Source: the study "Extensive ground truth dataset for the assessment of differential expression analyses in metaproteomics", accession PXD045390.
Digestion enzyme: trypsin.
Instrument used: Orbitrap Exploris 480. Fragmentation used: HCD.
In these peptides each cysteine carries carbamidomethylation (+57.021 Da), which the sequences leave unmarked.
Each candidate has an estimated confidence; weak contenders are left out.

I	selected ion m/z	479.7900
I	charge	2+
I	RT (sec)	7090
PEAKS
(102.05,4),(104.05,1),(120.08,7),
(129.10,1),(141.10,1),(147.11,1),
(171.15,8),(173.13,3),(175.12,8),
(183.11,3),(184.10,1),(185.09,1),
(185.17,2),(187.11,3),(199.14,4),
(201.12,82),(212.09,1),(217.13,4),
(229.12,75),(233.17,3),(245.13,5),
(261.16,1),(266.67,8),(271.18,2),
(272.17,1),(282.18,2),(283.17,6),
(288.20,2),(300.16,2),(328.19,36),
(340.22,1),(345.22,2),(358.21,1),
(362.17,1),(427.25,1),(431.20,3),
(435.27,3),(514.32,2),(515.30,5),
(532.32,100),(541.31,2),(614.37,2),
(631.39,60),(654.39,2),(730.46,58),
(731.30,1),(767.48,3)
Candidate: DLVVPFLR
Posterior probability: 0.99
Mods: none | Formula: C46H75N11O11 | Backbone bonds with an ion: 6 of 7 | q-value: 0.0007 | Order not shown by the fragments: D1-L2
Ions assigned: 175.12 (y1); 288.20 (y2); 435.27 (y3); 532.32 (y4); 266.67 (y4^2+); 631.39 (y5); 730.46 (y6); 229.12 (b2); 328.19 (b3); 427.25 (b4); 271.18 (y2-NH3); 515.30 (y4-NH3); 201.12 (a2); 171.15 (int. VV-CO); 199.14 (int. VV); 217.13 (int. PF-CO); 233.17 (int. FL-CO); 245.13 (int. PF); 261.16 (int. FL); 358.21 (int. PFL); 120.08 (immonium F)